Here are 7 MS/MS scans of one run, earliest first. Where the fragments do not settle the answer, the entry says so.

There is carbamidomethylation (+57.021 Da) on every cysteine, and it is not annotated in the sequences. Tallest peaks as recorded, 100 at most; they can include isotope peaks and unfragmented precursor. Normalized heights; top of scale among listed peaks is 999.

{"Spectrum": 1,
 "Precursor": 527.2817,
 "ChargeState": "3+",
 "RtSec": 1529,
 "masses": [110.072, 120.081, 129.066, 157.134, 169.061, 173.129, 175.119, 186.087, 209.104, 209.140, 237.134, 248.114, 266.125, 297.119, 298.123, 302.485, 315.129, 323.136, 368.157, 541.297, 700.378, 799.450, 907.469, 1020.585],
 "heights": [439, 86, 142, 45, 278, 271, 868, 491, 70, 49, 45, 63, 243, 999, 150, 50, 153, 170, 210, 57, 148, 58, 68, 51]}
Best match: no reliable match

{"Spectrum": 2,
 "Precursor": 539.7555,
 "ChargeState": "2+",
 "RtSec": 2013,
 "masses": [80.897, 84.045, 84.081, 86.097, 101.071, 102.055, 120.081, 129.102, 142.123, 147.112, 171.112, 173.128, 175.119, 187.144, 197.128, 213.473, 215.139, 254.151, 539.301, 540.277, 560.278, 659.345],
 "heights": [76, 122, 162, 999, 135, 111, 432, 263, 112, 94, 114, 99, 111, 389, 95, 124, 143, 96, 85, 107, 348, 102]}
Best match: unidentified

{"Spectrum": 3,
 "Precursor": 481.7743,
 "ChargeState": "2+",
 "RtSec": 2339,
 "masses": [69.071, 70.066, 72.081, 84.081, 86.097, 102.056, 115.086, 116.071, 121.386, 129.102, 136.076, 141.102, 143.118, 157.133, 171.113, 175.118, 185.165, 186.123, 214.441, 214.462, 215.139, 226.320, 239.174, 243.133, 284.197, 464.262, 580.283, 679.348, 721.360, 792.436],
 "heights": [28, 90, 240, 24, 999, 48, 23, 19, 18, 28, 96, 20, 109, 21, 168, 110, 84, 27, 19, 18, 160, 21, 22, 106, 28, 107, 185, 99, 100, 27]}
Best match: VAIVGANYR 0.65; or none of these 0.35
Peak identities: 86.10 imm(L/I), 72.08 imm(V), 580.28 y5, 171.11 b2, 175.12 y1, 143.12 a2, 679.35 y6, 136.08 imm(Y), 284.20 b3, 792.44 y7

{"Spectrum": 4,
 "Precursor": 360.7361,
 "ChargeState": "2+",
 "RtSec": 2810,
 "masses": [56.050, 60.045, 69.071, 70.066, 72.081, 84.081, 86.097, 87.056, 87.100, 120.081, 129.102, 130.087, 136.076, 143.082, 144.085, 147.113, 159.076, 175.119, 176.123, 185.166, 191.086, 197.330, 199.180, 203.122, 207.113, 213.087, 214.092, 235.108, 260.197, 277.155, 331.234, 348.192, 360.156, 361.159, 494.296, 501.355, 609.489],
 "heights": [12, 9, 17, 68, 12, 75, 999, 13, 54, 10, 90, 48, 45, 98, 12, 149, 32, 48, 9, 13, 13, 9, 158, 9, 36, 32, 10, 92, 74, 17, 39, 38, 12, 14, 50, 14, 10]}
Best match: none found

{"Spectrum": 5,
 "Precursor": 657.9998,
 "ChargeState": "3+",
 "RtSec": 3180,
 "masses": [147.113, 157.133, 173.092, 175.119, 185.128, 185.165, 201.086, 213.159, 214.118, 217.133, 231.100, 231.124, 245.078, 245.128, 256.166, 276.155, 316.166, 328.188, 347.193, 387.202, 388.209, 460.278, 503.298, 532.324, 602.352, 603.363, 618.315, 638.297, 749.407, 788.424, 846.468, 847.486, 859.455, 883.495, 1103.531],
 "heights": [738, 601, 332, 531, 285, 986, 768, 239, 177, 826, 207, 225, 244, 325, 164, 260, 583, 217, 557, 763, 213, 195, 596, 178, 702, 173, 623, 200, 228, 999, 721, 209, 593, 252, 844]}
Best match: no confident match

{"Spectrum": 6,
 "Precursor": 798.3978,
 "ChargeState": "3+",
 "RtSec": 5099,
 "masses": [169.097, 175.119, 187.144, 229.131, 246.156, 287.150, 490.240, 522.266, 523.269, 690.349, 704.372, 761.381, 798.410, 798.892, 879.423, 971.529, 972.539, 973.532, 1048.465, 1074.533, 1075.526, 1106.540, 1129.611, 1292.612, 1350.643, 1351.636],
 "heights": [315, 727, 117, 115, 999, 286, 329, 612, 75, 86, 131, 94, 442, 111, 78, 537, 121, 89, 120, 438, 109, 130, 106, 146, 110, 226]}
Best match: unidentified

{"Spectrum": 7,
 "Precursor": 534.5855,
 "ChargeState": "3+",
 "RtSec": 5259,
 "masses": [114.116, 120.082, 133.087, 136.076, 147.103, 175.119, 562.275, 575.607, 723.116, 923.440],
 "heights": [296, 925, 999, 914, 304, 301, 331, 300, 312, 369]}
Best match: MGLDYVDVFYSHR 0.90
Peak identities: 120.08 imm(F), 136.08 imm(Y), 923.44 y7, 562.28 y4, 175.12 y1

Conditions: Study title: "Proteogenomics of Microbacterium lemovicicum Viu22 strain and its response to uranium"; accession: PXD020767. Source organism: Microbacterium sp. LEw-1055. Recorded for this sample: strain: Viu22. The proteins had been digested by trypsin. Note that the instrument was Q Exactive HF.